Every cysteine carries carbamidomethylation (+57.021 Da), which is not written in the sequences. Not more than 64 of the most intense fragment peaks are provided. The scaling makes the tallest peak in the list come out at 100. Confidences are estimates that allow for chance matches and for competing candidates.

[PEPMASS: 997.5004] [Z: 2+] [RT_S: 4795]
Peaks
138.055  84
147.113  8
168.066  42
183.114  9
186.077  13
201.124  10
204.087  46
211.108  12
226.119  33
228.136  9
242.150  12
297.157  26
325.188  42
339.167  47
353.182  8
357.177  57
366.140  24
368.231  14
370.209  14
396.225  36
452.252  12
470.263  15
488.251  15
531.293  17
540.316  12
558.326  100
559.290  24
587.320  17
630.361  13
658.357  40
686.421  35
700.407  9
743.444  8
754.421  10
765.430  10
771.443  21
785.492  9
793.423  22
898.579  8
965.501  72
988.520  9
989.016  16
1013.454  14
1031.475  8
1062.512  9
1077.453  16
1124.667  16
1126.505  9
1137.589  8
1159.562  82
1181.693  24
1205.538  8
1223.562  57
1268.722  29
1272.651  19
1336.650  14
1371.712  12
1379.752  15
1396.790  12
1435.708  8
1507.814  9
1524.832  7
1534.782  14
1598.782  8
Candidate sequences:
* APQVYVLPPPEEEM[Oxidation]TKK + a sodium ion in place of a proton (+21.982 Da) (site open) [20%]
* APQVYVLPP[Oxidation]PEEEMTKK plus a sodium ion in place of a proton (+21.982 Da), site not determined [15%]
* something unlisted [65%]
Precursor neutral mass: 1992.986 Da
Peak identities under the best match: 147.113 [y1], 297.157 [b3], 368.231 [a4], 396.225 [b4], 531.293 [a5], 559.290 [b5], 630.361 [a6], 658.357 [b6], 743.444 [a7], 754.421 [b7-NH3], 771.443 [b7], 965.501 [p-CH4SO++], 1062.512 [y9-CH4SO], 1126.505 [y9], 1159.562 [y10-CH4SO], 1223.562 [y10], 1272.651 [y11-CH4SO], 1336.650 [y11], 1371.712 [y12-CH4SO], 1435.708 [y12], 1534.782 [y13-CH4SO], 1598.782 [y13]

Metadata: Digestion enzyme: trypsin. Spectra from Q Exactive HF, fragmentation method HCD.